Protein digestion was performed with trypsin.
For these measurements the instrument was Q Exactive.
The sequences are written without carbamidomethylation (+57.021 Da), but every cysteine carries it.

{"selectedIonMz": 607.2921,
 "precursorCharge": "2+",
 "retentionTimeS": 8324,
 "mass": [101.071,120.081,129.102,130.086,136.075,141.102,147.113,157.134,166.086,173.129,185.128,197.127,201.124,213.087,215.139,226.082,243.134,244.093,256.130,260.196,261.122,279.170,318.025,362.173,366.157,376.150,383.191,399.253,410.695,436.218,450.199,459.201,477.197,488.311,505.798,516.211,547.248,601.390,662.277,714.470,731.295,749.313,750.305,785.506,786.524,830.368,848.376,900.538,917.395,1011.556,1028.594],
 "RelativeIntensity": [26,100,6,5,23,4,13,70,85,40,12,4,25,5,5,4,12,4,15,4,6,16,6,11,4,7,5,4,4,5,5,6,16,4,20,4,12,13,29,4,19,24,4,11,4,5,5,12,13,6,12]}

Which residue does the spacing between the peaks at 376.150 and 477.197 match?
Observed difference: 101.047. Matching residue: threonine (T). Residue mass: 101.048.

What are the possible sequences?
DPYTGQSVSLF, 0.99

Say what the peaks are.
101.071: immonium Q | 120.081: immonium F | 136.075: immonium Y | 166.086: y1 | 173.129: int SL-CO | 201.124: int SL | 213.087: b2 | 261.122: int PY | 279.170: y2 | 362.173: int PYT | 376.150: b3 | 450.199: int YTGQ | 477.197: b4 | 516.211: b5-H2O | 547.248: int PYTGQ | 662.277: b6 | 731.295: b7-H2O | 749.313: b7 | 830.368: b8-H2O | 848.376: b8 | 917.395: b9-H2O

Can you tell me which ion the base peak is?
The peak at m/z 120.081 is the ion immonium F, which here means the immonium ion of phenylalanine.

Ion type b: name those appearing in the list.
b2, b3, b4, b6, b7 and b8.

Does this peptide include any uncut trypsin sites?
None.

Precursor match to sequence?
Using the theoretical m/z of 607.2904, one obtains an error of +2.8 ppm.